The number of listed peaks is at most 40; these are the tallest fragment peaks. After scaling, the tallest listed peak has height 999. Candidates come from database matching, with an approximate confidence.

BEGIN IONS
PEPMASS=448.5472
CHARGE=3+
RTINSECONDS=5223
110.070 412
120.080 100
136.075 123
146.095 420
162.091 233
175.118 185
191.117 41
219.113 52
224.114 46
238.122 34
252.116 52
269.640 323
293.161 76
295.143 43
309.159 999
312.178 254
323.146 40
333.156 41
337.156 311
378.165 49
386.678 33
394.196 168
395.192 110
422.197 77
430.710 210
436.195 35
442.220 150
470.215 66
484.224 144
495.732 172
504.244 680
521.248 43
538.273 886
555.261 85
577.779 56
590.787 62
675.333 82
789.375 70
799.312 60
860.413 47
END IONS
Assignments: y1 175.118 | y2 312.178 | y4 538.273 | y4++ 269.640 | y5 675.333 | y6 789.375 | y6++ 395.192 | y7 860.413 | y7++ 430.710 | y8++ 504.244 | y9++ 577.779 | b2 337.156 | b3 484.224 | b4 555.261 | y4-NH3 521.248 | y6-NH3++ 386.678 | y7-NH3++ 422.197 | y8-NH3++ 495.732 | a1 162.091 | a2 309.159 | internal-FA-CO 191.117 | internal-FA 219.113 | internal-FF 295.143 | internal-ANH 323.146 | internal-FAN 333.156 | internal-FANH 470.215 | immonium H 110.070 | immonium F 120.080 | immonium Y 136.075
Top hit: [Delta:H(2)C(2)]-YFFANHPEHR (prob. 0.85); or other (prob. 0.15)
Mods: an acetaldehyde adduct on the N-terminus | Precursor mass error: -0.7 ppm | Explained intensity: 84% | Residues the ladder does not order: P7-E8

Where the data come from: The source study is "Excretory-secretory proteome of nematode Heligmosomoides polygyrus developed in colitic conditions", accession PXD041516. The analysed material came from Heligmosomoides polygyrus bakeri. Recorded for this sample: material: excretory-secretory products; time: L4 stage (6 days post infection). The digesting enzyme was trypsin. Data were collected on LTQ Orbitrap Elite.